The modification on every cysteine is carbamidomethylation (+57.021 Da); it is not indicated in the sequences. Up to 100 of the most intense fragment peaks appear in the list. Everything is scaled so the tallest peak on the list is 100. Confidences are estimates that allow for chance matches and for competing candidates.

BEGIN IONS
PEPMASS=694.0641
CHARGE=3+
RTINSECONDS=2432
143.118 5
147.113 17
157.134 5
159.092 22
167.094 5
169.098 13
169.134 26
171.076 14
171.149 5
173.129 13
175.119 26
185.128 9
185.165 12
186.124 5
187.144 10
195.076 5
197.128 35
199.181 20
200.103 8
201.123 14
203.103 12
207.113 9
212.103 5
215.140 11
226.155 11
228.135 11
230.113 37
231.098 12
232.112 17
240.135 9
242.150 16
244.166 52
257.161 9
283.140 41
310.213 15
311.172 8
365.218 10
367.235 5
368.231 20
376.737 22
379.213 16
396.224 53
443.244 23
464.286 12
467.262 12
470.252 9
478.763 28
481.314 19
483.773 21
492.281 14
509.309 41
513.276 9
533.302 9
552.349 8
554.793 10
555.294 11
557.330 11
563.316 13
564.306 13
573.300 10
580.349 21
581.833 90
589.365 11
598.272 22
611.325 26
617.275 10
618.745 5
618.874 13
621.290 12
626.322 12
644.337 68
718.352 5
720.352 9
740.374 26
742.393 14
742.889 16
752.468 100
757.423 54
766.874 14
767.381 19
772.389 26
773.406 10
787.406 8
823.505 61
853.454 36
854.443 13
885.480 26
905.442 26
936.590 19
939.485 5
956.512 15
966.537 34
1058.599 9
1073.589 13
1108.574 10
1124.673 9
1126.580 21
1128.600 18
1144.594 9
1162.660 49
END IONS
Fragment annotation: y1 = 147.113, y2 = 244.166, y7 = 752.468, y7 2+ = 376.737, y8 = 823.505, y9 = 936.590, y11 = 1124.673, b2 = 257.161, b5 = 573.300, b6 = 644.337, b7 = 757.423, b7 2+ = 379.213, b8 = 885.480, b8 2+ = 443.244, b9 = 956.512, b9 2+ = 478.763, b11 = 1144.594, y2-H2O = 226.155, b2-NH3 = 240.135, b5-H2O = 555.294, b6-H2O = 626.322, b9-NH3 = 939.485, b9-NH3 2+ = 470.252, b10-H2O 2+ = 513.276, b11-H2O = 1126.580, PAN internal = 283.140, PANL internal = 396.224, PANLL internal = 509.309
Call: KQQSTALQASTLAPANLLPK
Est. probability: 0.99
Modifications: none
Elemental formula: C91H158N26O29
Monoisotopic mass: 2079.1688 Da
Bonds covered: 11 of 19
Protein match: Zinc finger protein 592 (ZNF592, Q92610)
Position in protein: 482-501

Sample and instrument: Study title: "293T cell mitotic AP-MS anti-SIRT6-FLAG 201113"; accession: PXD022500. The biological source of the sample is Homo sapiens. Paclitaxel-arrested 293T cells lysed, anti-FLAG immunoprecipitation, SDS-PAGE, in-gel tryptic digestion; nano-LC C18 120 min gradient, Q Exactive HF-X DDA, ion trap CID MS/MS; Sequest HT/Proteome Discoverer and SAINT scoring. Sample details: strain: HEK293T; material: cells; treatment: paclitaxel (mitotic arrest); time: mitosis; medium: DMEM with 10% fetal bovine serum; extract: anti-FLAG immunoprecipitation, in-gel digest. The proteins underwent trypsin digestion. Ions fragmented via HCD.